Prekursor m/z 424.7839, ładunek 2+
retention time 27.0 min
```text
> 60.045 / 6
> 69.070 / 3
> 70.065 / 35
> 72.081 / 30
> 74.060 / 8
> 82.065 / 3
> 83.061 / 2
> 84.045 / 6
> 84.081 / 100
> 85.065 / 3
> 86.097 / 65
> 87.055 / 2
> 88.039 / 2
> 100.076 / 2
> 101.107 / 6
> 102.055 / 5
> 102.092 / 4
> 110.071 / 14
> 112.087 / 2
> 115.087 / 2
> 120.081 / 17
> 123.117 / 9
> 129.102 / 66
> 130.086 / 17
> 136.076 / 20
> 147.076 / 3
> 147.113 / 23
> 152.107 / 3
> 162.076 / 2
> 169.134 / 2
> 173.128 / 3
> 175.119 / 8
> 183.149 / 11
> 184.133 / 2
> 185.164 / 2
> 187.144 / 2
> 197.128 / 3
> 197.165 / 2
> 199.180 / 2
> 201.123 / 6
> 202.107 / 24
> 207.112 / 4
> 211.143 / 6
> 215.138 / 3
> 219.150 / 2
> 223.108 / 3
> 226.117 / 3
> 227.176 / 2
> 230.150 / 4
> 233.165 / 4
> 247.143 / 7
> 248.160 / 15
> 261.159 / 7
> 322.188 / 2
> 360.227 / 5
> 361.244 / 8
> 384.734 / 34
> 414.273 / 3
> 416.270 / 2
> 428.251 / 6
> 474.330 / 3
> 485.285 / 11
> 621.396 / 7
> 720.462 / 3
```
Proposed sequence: KVFILTK, near certain, 99%
PTMs: none
Elemental formula: C42H73N9O9
Error: +0.1 ppm
Cleavages seen: 6 of 6
Protein's organism: Saccharomyces cerevisiae
Neutral mass: 847.553 Da
Peak assignments:
```text
> 60.045 / 6 <?>
> 69.070 / 3 <?>
> 70.065 / 35 <?>
> 72.081 / 30 <imm. V>
> 74.060 / 8 <imm. T>
> 82.065 / 3 <?>
> 83.061 / 2 <?>
> 84.045 / 6 <?>
> 84.081 / 100 <imm. K-NH3>
> 85.065 / 3 <?>
> 86.097 / 65 <imm. L/I>
> 87.055 / 2 <?>
> 88.039 / 2 <?>
> 100.076 / 2 <?>
> 101.107 / 6 <a1+>
> 102.055 / 5 <?>
> 102.092 / 4 <?>
> 110.071 / 14 <?>
> 112.087 / 2 <?>
> 115.087 / 2 <?>
> 120.081 / 17 <imm. F>
> 123.117 / 9 <?>
> 129.102 / 66 <y1-H2O+>
> 130.086 / 17 <y1-NH3+>
> 136.076 / 20 <?>
> 147.076 / 3 <?>
> 147.113 / 23 <y1+>
> 152.107 / 3 <?>
> 162.076 / 2 <?>
> 169.134 / 2 <?>
> 173.128 / 3 <?>
> 175.119 / 8 <?>
> 183.149 / 11 <?>
> 184.133 / 2 <?>
> 185.164 / 2 <?>
> 187.144 / 2 <?>
> 197.128 / 3 <?>
> 197.165 / 2 <?>
> 199.180 / 2 <?>
> 201.123 / 6 <?>
> 202.107 / 24 <?>
> 207.112 / 4 <?>
> 211.143 / 6 <b2-NH3+>
> 215.138 / 3 <?>
> 219.150 / 2 <?>
> 223.108 / 3 <?>
> 226.117 / 3 <?>
> 227.176 / 2 <?>
> 230.150 / 4 <y2-H2O+>
> 233.165 / 4 <?>
> 247.143 / 7 <?>
> 248.160 / 15 <y2+>
> 261.159 / 7 <?>
> 322.188 / 2 <?>
> 360.227 / 5 <VFI internal>
> 361.244 / 8 <y3+>
> 384.734 / 34 <?>
> 414.273 / 3 <?>
> 416.270 / 2 <prec-NH3++>
> 428.251 / 6 <?>
> 474.330 / 3 <y4+>
> 485.285 / 11 <?>
> 621.396 / 7 <y5+>
> 720.462 / 3 <y6+>
```

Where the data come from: The biological source of the sample is Saccharomyces cerevisiae. Recorded for this sample: material: purified Dot1p protein (gel band). Enzyme used for proteolysis: trypsin. Measured on Q Exactive HF.